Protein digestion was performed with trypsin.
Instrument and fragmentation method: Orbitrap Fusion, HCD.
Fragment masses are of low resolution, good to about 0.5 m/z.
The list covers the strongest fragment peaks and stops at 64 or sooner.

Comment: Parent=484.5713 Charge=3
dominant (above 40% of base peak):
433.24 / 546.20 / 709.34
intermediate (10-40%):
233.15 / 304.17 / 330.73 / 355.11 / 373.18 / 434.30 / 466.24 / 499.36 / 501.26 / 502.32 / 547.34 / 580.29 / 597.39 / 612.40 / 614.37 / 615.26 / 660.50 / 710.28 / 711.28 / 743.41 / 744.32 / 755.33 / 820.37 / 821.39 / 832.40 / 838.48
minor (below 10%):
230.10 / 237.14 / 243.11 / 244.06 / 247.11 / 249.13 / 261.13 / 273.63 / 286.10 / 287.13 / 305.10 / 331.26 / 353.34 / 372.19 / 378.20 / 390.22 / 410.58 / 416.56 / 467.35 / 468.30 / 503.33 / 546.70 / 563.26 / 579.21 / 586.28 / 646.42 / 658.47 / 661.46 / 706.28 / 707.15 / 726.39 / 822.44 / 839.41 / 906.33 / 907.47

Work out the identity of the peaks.
y(2) (304.17), y(3) (433.24), y(4) (546.20), y(4)++ (273.63), y(5) (709.34), y(6) (838.48), b(3) (373.18), b(4) (501.26), b(5) (614.37), b(6) (743.41), b(6)++ (372.19), b(7) (906.33), y(2)-H2O (286.10), y(2)-NH3 (287.13), y(6)-H2O (820.37), b(6)-NH3 (726.39), a(2) (230.10), y(5)++ or b(3)-H2O (355.11), y(3) isotope (434.30), b(5) isotope (615.26), y(5) isotope (710.28), b(6) isotope (744.32), y(6) isotope (839.41), b(7) isotope (907.47)

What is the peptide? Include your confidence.
KEDQLEYLEER
Est. probability: 99%

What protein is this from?
Heat shock protein 90-2 (HSP90-2, P55737), residues 179 to 189; it is shared, with other genes numbering 2.